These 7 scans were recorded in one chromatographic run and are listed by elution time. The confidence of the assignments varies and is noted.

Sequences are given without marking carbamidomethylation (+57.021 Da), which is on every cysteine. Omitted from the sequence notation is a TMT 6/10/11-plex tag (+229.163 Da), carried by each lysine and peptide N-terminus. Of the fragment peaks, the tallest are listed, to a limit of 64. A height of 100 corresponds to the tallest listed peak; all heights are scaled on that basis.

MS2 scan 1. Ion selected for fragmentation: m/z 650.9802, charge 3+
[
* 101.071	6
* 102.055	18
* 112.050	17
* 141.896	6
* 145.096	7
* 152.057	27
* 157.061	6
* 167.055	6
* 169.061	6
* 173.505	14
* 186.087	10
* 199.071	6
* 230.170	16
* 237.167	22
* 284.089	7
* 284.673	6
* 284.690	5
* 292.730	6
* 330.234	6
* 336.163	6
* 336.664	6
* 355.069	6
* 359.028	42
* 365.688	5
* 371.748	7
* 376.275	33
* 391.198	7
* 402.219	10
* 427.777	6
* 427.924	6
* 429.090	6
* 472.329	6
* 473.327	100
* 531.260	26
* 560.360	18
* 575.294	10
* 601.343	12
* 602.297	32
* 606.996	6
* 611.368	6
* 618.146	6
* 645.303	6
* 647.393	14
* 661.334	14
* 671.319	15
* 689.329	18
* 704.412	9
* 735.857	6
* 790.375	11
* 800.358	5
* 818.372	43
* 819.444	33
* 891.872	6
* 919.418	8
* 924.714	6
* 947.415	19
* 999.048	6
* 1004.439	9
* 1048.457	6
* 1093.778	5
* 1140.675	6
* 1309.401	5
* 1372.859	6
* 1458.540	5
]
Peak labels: y1 at 376.28, y2 at 473.33, y2^2+ at 237.17, y3 at 560.36, y4 at 647.39, y5 at 704.41, y6 at 819.44, b2 at 402.22, b3 at 531.26, b4 at 602.30, b5 at 689.33, b6 at 818.37, b7 at 947.42, b8 at 1004.44, b5-18 at 671.32, b6-18 at 800.36, a5 at 661.33, a6 at 790.38, a7 at 919.42, precursor-17^3+ at 645.30, int(GQ) at 186.09, immonium Q at 101.07, immonium E at 102.06, tag ion at 230.17
Candidate sequences: {"GDEASEEGQN(deam)GSSPK": "90%"}
Monoisotopic mass: 1949.9220 Da
Precursor error: -1.6 ppm
Observed mass: 1949.919 Da
Residues the ladder does not order: G1-D2

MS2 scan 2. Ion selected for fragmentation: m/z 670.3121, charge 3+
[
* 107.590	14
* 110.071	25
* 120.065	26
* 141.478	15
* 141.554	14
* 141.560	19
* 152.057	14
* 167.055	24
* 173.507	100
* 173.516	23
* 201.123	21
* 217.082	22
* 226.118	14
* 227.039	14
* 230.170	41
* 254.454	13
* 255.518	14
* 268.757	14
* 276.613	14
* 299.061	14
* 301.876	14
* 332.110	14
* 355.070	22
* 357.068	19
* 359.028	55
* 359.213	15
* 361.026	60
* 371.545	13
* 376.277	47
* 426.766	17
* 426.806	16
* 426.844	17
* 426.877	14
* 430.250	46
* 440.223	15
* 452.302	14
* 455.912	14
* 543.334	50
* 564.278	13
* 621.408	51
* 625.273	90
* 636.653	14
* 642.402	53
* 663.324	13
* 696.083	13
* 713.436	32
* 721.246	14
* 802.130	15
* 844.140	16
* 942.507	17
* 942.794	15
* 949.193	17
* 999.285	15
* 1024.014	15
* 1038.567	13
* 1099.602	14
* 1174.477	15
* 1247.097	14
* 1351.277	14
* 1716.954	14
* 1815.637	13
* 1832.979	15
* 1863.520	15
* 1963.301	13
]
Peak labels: y1 at 120.07, b1 at 359.21, b2 at 430.25, b3 at 543.33, b4 at 642.40, b5 at 713.44, b7 at 942.51, y2-18 at 217.08, y3-18 at 332.11, tag ion at 230.17
Candidate sequences: {"EALVANDSENSADLDDT at M+1": "90%"}
Monoisotopic mass: 2006.9119 Da
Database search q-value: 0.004
Observed mass: 2007.914 Da (M+1 peak)
Residues the ladder does not order: N6-D7, S8-D16

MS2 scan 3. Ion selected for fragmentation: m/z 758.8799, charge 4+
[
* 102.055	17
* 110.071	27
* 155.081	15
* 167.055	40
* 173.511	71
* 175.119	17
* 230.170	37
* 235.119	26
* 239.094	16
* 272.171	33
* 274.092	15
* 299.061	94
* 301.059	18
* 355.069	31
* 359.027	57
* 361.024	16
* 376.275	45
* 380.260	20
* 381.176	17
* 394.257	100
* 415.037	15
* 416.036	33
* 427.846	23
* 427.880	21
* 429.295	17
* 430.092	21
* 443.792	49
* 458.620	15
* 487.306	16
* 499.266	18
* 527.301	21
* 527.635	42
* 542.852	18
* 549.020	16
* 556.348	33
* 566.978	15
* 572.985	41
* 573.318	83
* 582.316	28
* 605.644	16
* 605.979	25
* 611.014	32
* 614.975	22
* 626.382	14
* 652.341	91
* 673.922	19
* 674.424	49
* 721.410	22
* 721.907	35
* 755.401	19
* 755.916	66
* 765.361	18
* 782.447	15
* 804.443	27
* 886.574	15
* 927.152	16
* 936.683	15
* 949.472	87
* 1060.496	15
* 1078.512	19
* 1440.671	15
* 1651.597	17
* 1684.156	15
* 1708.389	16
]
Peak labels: y1 at 175.12, y2 at 272.17, y6 at 652.34, y9 at 949.47, b3^2+ at 394.26, b4 at 886.57, b4^2+ at 443.79, b7^2+ at 556.35, b11^2+ at 721.41, b14^3+ at 614.98, y10-17 at 1060.50, b9-18^2+ at 626.38, b12-98^2+ at 755.92, b13-98^2+ at 804.44, int(EPPG) at 381.18, immonium E at 102.06, immonium H at 110.07, tag ion at 230.17, b11^2+ isotope at 721.91
Candidate sequences: {"KAEVPGATGGDS(ph)PHLQPAEPPGEPR": "85%", "anything else": "15%"}
Monoisotopic mass: 3031.5170 Da
Precursor error: -8.7 ppm
Observed mass: 3031.490 Da
Residues the ladder does not order: K1-E3, P5-A7, T8-D11, S12-H14, L15-Q16, P17-E19, P20-E23

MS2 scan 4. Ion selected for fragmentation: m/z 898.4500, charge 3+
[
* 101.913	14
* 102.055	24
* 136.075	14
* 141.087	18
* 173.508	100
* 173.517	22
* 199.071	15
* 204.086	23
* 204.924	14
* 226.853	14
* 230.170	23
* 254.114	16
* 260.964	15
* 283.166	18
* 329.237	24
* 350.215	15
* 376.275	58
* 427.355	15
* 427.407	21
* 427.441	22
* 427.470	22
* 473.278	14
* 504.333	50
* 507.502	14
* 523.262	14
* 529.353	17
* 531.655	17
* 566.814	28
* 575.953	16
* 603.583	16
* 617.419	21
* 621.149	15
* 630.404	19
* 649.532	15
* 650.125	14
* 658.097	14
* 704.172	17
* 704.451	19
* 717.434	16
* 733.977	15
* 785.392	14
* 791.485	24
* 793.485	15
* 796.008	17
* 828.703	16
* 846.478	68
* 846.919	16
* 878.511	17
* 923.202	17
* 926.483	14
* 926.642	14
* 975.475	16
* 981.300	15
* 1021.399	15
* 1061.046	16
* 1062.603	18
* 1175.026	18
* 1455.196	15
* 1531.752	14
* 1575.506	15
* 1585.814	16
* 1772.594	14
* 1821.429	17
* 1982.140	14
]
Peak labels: y1 at 376.28, y2 at 504.33, y3 at 617.42, y4 at 704.45, y5 at 791.49, y6 at 878.51, y8 at 1062.60, b1 at 329.24, b3 at 529.35, b4 at 630.40, b5 at 717.43, b6 at 846.48, immonium E at 102.06, tag ion at 230.17
Candidate sequences: {"VSITSEVESTSNS(ph)PSSSSLQK at M+1": "50%", "VSITSEVES(ph)TSNSPSSSSLQK at M+1": "30%", "VSITSEVESTS(ph)NSPSSSSLQK at M+1": "10%", "VSITSEVEST(ph)SNSPSSSSLQK at M+1": "5%"}
The site of the modification is ambiguous.
Observed mass: 2692.328 Da (M+1 peak)

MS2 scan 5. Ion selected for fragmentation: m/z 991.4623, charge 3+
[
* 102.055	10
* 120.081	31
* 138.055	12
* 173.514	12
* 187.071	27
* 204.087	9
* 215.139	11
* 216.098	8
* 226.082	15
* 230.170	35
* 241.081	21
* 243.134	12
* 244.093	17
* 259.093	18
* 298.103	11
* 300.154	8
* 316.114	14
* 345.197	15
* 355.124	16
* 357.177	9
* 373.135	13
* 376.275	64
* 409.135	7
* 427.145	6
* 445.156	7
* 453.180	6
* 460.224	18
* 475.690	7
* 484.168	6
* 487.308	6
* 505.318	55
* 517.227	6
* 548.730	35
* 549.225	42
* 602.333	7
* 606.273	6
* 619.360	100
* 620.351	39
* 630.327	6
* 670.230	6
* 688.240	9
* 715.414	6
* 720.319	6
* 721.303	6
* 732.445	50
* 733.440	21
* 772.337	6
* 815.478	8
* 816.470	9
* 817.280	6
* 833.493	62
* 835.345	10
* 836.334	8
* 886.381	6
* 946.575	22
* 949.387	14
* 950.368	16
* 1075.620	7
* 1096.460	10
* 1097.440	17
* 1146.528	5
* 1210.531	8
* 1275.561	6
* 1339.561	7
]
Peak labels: y1 at 376.28, y2 at 505.32, y3 at 619.36, y4 at 732.45, y5 at 833.49, y6 at 946.58, y7 at 1075.62, b1 at 345.20, b2 at 460.22, b4 at 721.30, b5 at 836.33, b6 at 950.37, b7 at 1097.44, b8 at 1210.53, b9 at 1339.56, y2-18 at 487.31, y3-17 at 602.33, y4-17 at 715.41, y5-18 at 815.48, y5-17 at 816.47, b8-64 at 1146.53, b9-64 at 1275.56, int(EG) at 187.07, int(LT) at 215.14, int(EN-28) at 216.10, int(EN-18) at 226.08, int(EE-18) at 241.08, int(LE) at 243.13, int(EN) at 244.09, int(EE) at 259.09, int(EGE-18) at 298.10, int(LEG) at 300.15, int(EGE) at 316.11, int(EEN-18) at 355.12, int(NEL) at 357.18, int(EEN) at 373.14, int(EGEE) at 445.16, immonium E at 102.06, immonium F at 120.08, tag ion at 230.17
Candidate sequences: {"DN(deam)M(ox)NDNFLEGEEENELTLNEK": "50%", "DNM(ox)N(deam)DNFLEGEEENELTLNEK": "25%", "DNM(ox)NDN(deam)FLEGEEENELTLNEK": "20%"}
The site of the modification is ambiguous.
Observed mass: 2971.365 Da

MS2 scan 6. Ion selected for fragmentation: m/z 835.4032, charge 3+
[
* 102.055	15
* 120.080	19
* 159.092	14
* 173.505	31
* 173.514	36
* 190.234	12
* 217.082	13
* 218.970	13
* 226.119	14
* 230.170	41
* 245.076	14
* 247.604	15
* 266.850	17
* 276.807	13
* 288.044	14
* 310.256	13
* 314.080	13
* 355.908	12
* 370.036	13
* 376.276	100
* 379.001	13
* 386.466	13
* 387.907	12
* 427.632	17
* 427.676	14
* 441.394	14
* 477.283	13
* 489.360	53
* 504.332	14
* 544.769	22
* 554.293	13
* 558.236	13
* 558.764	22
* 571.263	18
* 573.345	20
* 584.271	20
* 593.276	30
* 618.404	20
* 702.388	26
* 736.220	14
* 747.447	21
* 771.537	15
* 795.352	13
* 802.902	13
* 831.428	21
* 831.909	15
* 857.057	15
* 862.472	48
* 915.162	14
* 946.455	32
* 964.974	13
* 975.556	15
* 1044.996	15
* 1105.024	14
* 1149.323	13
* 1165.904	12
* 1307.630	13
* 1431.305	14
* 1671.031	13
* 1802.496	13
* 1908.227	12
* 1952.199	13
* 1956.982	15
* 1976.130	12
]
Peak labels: y1 at 376.28, y2 at 489.36, y3 at 618.40, y4 at 747.45, y5 at 862.47, y6 at 975.56, b3 at 573.35, b4 at 702.39, b5 at 831.43, b6 at 946.46, immonium E at 102.06, tag ion at 230.17
Candidate sequences: {"ITEEEDS(ph)TSEVLDEELK": "65%", "ITEEEDST(ph)SEVLDEELK": "20%", "ITEEEDSTS(ph)EVLDEELK": "15%"}
The site of the modification is ambiguous.
Observed mass: 2503.188 Da

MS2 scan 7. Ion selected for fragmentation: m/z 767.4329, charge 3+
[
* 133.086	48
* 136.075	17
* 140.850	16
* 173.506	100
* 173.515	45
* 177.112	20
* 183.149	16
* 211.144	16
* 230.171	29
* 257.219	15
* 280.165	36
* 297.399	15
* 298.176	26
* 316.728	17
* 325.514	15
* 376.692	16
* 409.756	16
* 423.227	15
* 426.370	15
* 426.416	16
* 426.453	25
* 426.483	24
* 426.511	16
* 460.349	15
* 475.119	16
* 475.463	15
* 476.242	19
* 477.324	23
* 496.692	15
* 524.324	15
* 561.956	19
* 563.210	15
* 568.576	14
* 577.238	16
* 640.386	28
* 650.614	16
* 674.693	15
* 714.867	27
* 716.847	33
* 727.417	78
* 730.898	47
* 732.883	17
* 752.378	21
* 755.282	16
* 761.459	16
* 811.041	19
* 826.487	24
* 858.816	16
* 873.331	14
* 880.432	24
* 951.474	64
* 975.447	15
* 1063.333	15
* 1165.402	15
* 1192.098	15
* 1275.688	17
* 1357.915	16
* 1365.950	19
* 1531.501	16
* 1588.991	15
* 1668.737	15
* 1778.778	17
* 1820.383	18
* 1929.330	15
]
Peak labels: y2 at 477.32, y3 at 640.39, y4 at 727.42, y5 at 826.49, b5 at 752.38, b6 at 880.43, b7 at 951.47, immonium Y at 136.08, tag ion at 230.17
Candidate sequences: {"STNYGQAPLSLLVSYTK": "90%"}
Monoisotopic mass: 2299.2829 Da
Precursor error: -2.6 ppm
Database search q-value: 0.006
Observed mass: 2299.277 Da
Residues the ladder does not order: S1-G5, P8-L12, T16-K17

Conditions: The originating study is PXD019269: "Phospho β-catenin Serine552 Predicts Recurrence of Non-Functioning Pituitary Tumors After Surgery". Source organism: Homo sapiens. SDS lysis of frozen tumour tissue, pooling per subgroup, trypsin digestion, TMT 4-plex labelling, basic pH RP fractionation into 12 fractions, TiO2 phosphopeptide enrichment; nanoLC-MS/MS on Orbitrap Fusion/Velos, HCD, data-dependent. Protein digestion was performed with trypsin. Method used for fragmentation: HCD.